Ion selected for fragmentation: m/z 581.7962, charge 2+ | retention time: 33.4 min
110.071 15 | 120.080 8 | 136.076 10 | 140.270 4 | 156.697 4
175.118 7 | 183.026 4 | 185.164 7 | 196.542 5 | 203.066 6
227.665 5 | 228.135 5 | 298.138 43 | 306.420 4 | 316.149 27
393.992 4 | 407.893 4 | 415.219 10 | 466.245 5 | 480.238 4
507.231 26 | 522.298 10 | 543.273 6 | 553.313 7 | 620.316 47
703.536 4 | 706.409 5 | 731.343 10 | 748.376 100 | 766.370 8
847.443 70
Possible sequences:
1. DSIVQLC[Carbamidomethyl]TAR	confident
Mods: carbamidomethylation on C7
Calculated monoisotopic mass: 1161.5812 Da
Share of listed intensity explained: 75%
Backbone bonds with an ion: 6 of 9
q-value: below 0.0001
From protein: cAMP-dependent protein kinase type I-alpha regulatory subunit (PRKAR1A, P10644)
Location: 33-42
Peak identities:
ion	m/z
y6	748.376
y7	847.443
y5	620.316
b3-H2O	298.138
b3	316.149
y4	507.231
b4	415.219
y6-NH3	731.343
y1	175.118
b5	543.273
b2	203.066
int(VQ)	228.135

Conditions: The sample was obtained from Homo sapiens. Experimental condition: material: colon biopsy tissue; clinical group: severe ulcerative colitis; treatment: none (no infliximab history). Digestion: trypsin. The fragmentation method was HCD, and the measurements were made on Orbitrap Exploris 480.